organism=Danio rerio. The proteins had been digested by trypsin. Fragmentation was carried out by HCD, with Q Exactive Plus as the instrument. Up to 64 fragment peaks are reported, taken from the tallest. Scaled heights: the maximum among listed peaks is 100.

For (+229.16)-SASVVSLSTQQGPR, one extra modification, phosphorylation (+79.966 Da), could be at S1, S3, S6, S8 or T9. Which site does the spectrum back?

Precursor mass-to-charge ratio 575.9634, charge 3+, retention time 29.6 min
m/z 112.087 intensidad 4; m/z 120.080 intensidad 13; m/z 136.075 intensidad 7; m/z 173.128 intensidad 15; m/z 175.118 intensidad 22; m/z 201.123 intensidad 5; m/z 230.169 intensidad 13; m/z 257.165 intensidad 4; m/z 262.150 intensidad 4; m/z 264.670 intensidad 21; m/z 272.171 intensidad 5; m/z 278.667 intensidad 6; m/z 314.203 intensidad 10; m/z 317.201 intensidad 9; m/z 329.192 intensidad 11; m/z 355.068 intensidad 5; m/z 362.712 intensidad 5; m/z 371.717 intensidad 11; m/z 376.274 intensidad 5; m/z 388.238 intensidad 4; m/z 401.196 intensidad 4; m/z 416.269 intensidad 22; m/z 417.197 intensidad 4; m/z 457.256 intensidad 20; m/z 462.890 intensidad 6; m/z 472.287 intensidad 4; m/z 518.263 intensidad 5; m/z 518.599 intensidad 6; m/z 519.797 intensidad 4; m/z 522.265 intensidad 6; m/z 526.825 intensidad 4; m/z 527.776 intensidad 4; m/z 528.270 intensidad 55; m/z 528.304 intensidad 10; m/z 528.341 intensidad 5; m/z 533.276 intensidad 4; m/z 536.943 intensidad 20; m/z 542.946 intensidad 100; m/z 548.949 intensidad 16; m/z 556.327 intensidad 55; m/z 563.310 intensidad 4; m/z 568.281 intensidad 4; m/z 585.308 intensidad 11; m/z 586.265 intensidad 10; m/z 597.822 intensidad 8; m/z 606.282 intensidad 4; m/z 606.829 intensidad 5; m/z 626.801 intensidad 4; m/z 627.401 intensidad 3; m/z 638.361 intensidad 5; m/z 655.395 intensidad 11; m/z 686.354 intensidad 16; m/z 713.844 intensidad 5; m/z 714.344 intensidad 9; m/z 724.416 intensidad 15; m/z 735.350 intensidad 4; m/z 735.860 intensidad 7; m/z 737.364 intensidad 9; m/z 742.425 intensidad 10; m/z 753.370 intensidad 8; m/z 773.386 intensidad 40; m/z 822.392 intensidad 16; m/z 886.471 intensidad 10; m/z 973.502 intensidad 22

It sits on S3: (+229.16)-SAS(+79.97)VVSLSTQQGPR. The ions b1+ at 317.201 and b2+ at 388.238 fit S3 and not S1. Ion evidence (b5+ at 753.370 and y9+ at 973.502) fits S3, not S6. The observation of y7+ at 773.386, y8+ at 886.471 and y9+ at 973.502 is consistent with S3 and inconsistent with S8.

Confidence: 99%
Fragment ions: 112.087 = Imm-R-NH3, 173.128 = int(SL-CO), 175.118 = y1+, 201.123 = int(SL), 230.169 = intact tag, 272.171 = y2+, 317.201 = b1+, 329.192 = y3+, 388.238 = b2+, 528.270 = y10-NH3++, 556.327 = b4-H3PO4+, 568.281 = y5-NH3+, 585.308 = y5+, 655.395 = b5-H3PO4+, 686.354 = y6+, 742.425 = b6-H3PO4+, 753.370 = b5+, 773.386 = y7+, 822.392 = b6-H2O+, 886.471 = y8+, 973.502 = y9+